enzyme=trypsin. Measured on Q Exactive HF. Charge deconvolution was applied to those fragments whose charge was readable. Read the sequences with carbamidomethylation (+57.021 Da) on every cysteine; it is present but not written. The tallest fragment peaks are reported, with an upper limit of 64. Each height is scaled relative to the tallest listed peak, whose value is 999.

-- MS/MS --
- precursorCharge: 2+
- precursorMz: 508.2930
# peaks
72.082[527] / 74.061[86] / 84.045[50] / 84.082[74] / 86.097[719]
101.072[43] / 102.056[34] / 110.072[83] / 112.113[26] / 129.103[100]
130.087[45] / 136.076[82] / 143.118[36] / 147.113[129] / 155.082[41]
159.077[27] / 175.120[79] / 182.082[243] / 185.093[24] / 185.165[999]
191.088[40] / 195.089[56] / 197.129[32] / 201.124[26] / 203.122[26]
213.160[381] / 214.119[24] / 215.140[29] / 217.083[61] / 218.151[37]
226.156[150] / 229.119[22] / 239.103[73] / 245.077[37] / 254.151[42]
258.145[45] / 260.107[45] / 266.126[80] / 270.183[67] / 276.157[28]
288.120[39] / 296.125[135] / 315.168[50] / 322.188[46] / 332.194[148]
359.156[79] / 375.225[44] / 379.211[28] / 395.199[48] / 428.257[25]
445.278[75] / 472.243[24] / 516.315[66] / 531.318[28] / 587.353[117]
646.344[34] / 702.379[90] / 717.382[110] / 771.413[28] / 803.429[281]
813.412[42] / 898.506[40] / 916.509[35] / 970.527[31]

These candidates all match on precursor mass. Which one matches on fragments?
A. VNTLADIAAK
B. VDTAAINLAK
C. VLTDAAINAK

VLTDAAINAK, candidate C. Match counts for b and y ions: 6 for A, 4 for B and 10 for C.

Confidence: 99%
Marked peaks: imm V 72.08; imm T 74.06; imm K-NH3 84.08; imm L/I 86.10; y1-H2O 129.10; y1-NH3 130.09; y1 147.11; a2 185.17; int LT-H2O 197.13; y2-NH3 201.12; b2 213.16; int LT 215.14; int TD 217.08; y2 218.15; int TDA 288.12; y3-NH3 315.17; y3 332.19; int TDAA 359.16; y4 445.28; y5 516.32; y6 587.35; y7 702.38; y8 803.43; y9-H2O 898.51; y9 916.51